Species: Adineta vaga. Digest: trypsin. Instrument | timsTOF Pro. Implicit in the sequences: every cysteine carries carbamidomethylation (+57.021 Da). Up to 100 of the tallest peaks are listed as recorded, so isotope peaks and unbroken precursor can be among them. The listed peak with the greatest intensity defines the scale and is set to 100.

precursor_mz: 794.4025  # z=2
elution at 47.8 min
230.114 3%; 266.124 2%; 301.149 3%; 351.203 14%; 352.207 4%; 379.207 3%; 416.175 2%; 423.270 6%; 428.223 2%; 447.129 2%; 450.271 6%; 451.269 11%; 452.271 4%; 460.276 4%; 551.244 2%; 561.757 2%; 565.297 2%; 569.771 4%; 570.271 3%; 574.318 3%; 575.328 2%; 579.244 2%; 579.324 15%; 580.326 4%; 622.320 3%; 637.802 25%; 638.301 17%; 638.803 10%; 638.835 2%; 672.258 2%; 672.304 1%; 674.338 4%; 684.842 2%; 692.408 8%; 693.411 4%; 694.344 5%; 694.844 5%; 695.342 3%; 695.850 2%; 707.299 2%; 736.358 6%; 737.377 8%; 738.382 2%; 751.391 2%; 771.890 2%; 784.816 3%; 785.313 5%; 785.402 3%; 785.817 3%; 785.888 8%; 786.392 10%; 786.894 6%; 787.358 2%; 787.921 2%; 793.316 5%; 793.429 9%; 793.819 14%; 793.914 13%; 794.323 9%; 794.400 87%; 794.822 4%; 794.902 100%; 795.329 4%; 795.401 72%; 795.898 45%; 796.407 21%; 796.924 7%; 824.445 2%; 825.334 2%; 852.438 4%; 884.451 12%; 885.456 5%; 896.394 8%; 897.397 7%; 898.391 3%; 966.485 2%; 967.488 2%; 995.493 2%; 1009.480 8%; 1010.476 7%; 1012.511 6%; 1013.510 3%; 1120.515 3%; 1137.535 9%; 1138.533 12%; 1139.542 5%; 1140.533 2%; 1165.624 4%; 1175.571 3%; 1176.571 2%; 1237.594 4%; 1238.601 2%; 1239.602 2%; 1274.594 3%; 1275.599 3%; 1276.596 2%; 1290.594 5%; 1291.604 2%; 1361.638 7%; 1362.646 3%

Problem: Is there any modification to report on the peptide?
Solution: No.

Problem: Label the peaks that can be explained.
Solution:
ion	m/z
internal HQ	266.124
y3	351.203
y3 iso1	352.207
internal IHQ	379.207
a4	423.270
internal CNGD	447.129
y4	450.271
b4	451.269
b4 iso1	452.271
y5	565.297
b10++	569.771
b10++ iso1	570.271
b5	579.324
b5 iso1	580.326
y6	622.320
y11++	637.802
y11++ iso1	638.301
y11++ iso2	638.803
b6	692.408
b6 iso1	693.411
y12++	694.344
y12++ iso1	694.844
y12++ iso2	695.342
y12++ iso3	695.850
y7	736.358
precursor-H2O++	785.402
precursor-NH3++	785.888
precursor-NH3++ iso1	786.392
precursor-NH3++ iso2	786.894
precursor++	794.400
precursor++ iso1	794.902
precursor++ iso2	795.401
precursor++ iso3	795.898
a7	824.445
b7	852.438
y8	896.394
y8 iso1	897.397
b8	966.485
b8 iso1	967.488
y9	1009.480
y9 iso1	1010.476
b10-H2O	1120.515
y10	1137.535
b10	1138.533
b10 iso1	1139.542
b11	1237.594
b11 iso1	1238.601
b11 iso2	1239.602
y11	1274.594
y11 iso1	1275.599
y11 iso2	1276.596

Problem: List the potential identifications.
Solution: SLIHQICNGDVFGK, 99%

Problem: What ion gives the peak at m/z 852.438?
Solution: The peak at m/z 852.438 is assigned to b7, which represents the first 7 residues (SLIHQIC), charge 1+.

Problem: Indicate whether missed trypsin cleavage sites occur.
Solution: None present.

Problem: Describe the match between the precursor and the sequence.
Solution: Referenced to the computed m/z of 794.4010, the error is +1.8 ppm.

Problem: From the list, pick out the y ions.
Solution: y3, y4, y5, y6, y7, y8, y9, y10, y11 and y12.